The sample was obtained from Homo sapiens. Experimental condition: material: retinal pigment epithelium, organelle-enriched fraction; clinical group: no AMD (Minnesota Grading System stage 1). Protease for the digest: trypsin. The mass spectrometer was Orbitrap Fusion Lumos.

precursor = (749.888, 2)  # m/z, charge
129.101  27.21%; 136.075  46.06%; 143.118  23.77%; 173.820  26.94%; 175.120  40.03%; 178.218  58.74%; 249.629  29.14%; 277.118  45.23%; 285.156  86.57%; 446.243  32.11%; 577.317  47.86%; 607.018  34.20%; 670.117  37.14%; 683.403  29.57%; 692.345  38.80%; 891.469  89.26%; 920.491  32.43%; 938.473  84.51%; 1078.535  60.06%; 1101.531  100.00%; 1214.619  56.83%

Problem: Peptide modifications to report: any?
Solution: Negative.

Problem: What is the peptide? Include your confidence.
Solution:
1) NGLIYFVDGTMIR: 99%

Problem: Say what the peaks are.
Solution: 136.075 -> Imm-Y, 175.120 -> y1, 285.156 -> b3, 577.317 -> y5, 692.345 -> y6, 938.473 -> y8, 1101.531 -> y9, 1214.619 -> y10

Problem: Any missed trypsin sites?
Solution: Count: 0.

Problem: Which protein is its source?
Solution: Teneurin-3 (TENM3, Q9P273), residues 1294 to 1306.

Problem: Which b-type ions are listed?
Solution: b3.

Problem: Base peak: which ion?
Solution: m/z 1101.531 is due to y9, that is, the last 9 residues (YFVDGTMIR), charge 1+.